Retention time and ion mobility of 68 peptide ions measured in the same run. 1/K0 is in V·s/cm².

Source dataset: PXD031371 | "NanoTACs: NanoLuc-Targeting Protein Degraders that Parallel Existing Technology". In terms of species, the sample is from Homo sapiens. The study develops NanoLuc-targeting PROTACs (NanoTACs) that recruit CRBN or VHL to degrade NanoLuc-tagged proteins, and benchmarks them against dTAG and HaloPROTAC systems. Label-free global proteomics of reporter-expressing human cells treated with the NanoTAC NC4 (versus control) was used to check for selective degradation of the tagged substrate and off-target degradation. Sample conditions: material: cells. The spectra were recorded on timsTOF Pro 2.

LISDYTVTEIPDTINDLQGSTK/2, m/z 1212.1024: 99.0 min, 1/K0 1.244
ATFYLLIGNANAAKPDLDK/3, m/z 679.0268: 89.6 min, 1/K0 0.939
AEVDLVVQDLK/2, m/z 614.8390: 79.2 min, 1/K0 0.942
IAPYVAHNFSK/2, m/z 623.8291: 45.5 min, 1/K0 0.944
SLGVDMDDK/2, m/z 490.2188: 47.3 min, 1/K0 0.802
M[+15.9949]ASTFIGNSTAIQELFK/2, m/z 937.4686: 102.6 min, 1/K0 1.118
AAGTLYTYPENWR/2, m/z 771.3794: 77.0 min, 1/K0 1.007
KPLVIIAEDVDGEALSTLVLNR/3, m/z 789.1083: 107.4 min, 1/K0 0.927
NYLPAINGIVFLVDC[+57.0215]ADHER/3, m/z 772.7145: 110.1 min, 1/K0 1.013
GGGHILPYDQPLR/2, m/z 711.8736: 59.9 min, 1/K0 0.985
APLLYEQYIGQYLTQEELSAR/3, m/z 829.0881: 108.2 min, 1/K0 1.027
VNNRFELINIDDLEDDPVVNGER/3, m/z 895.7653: 99.0 min, 1/K0 0.977
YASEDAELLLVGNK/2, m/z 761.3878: 80.8 min, 1/K0 0.992
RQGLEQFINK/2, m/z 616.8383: 50.8 min, 1/K0 0.899
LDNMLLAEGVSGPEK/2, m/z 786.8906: 78.9 min, 1/K0 1.029
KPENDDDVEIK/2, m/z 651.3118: 33.2 min, 1/K0 0.915
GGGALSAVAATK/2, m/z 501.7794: 42.4 min, 1/K0 0.825
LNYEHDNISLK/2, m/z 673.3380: 51.0 min, 1/K0 0.981
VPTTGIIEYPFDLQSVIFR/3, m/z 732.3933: 113.1 min, 1/K0 0.950
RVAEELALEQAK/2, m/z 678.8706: 47.7 min, 1/K0 0.956
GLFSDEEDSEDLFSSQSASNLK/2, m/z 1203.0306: 94.8 min, 1/K0 1.262
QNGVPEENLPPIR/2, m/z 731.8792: 65.2 min, 1/K0 0.974
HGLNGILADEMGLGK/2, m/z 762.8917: 82.5 min, 1/K0 1.007
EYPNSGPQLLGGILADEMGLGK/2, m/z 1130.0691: 110.5 min, 1/K0 1.221
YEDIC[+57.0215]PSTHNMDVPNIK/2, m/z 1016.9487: 68.5 min, 1/K0 1.143
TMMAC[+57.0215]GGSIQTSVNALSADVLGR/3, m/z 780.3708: 101.3 min, 1/K0 1.013
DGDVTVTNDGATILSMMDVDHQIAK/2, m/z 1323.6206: 101.3 min, 1/K0 1.317
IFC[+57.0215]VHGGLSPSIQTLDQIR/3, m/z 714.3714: 90.7 min, 1/K0 0.876
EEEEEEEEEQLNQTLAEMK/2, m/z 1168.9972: 91.2 min, 1/K0 1.210
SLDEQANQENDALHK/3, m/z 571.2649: 40.5 min, 1/K0 0.805
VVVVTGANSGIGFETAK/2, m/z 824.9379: 72.7 min, 1/K0 1.034
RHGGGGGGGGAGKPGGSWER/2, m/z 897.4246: 62.3 min, 1/K0 1.086
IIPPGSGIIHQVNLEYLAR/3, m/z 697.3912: 94.1 min, 1/K0 0.884
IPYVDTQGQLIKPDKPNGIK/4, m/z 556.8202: 68.0 min, 1/K0 0.862
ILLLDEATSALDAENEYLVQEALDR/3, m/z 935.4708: 116.4 min, 1/K0 0.990
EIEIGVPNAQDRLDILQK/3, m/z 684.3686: 89.6 min, 1/K0 0.866
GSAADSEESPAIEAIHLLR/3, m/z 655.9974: 90.2 min, 1/K0 0.907
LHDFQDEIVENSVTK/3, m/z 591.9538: 67.3 min, 1/K0 0.806
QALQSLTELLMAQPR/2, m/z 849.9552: 103.5 min, 1/K0 1.153
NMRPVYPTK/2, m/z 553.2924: 35.5 min, 1/K0 0.859
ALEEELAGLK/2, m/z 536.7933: 70.7 min, 1/K0 0.860
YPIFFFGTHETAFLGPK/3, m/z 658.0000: 101.5 min, 1/K0 0.900
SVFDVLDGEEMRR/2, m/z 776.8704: 86.5 min, 1/K0 1.039
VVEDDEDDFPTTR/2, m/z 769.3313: 55.1 min, 1/K0 0.984
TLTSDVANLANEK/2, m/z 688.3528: 70.0 min, 1/K0 0.961
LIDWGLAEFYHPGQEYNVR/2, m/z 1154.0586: 99.3 min, 1/K0 1.315
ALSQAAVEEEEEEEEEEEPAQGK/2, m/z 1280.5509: 66.8 min, 1/K0 1.263
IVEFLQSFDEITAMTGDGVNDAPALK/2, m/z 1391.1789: 112.3 min, 1/K0 1.366
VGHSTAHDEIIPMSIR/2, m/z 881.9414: 57.3 min, 1/K0 1.072
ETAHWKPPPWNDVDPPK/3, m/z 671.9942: 67.3 min, 1/K0 0.828
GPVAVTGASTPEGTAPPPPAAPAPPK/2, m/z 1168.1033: 66.5 min, 1/K0 1.212
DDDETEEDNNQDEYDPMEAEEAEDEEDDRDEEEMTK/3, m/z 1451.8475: 81.0 min, 1/K0 1.115
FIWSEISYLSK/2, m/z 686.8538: 99.3 min, 1/K0 0.971
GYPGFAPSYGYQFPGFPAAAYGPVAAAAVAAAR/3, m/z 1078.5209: 112.0 min, 1/K0 1.227
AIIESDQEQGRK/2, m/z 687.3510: 14.1 min, 1/K0 0.963
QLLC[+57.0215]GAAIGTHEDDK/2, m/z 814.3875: 50.8 min, 1/K0 1.113
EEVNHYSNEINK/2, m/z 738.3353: 36.3 min, 1/K0 0.950
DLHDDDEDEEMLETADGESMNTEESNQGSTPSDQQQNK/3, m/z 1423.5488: 78.3 min, 1/K0 1.148
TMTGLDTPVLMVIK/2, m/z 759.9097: 98.9 min, 1/K0 1.017
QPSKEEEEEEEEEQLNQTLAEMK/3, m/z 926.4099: 83.9 min, 1/K0 0.952
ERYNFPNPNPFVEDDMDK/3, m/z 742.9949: 85.6 min, 1/K0 0.867
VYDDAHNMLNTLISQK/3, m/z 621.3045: 86.7 min, 1/K0 0.820
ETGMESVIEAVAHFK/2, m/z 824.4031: 101.6 min, 1/K0 1.108
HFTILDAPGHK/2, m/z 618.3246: 46.0 min, 1/K0 0.922
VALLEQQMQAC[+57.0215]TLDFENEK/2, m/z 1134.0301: 93.8 min, 1/K0 1.217
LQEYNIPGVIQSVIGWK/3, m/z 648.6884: 111.9 min, 1/K0 0.901
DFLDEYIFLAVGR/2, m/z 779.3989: 114.9 min, 1/K0 1.015
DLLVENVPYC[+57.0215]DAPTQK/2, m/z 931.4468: 82.1 min, 1/K0 1.069